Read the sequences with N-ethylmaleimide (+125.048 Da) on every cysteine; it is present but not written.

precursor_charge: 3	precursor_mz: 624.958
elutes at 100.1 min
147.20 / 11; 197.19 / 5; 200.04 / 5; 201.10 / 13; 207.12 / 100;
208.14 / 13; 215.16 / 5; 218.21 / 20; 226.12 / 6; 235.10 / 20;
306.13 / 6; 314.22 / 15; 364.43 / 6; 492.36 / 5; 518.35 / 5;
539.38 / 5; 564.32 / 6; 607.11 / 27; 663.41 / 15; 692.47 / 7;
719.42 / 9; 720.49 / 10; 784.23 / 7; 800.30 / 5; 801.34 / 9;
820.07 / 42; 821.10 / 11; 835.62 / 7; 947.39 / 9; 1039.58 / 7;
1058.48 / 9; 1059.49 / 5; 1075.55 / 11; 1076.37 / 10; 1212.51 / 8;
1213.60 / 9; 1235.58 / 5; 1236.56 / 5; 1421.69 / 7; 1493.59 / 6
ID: SFAELLHQCWEADAK
Reliability: high
PTMs: only the fixed ones | Calculated monoisotopic mass: 1871.8512 Da | Explained intensity: 68% | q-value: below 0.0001 | Neutral mass: 1871.852 Da | Order not fixed by the main ion series: S1-F2, E4-L5, W10-D13
Peak annotations: y1 (147.20), y2 (218.21), y6 (719.42), y7 (947.39), y8 (1075.55), y9 (1212.51), y9++ (607.11), y10++ (663.41), y12++ (784.23), y13++ (820.07), b2 (235.10), b3 (306.13), y2-NH3 (201.10), y8-NH3 (1058.48), y11-NH3 (1421.69), a2 (207.12), y8-NH3 isotope (1059.49), y8 isotope (1076.37)

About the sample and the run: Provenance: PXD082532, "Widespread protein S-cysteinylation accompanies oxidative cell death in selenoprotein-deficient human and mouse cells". The study covers Homo sapiens and Mus musculus. The sample: extract: in-gel tryptic digest. Digestion of the proteins employed trypsin. Spectra were recorded on Orbitrap Fusion Lumos using HCD fragmentation. Fragment tolerance: 0.5 m/z.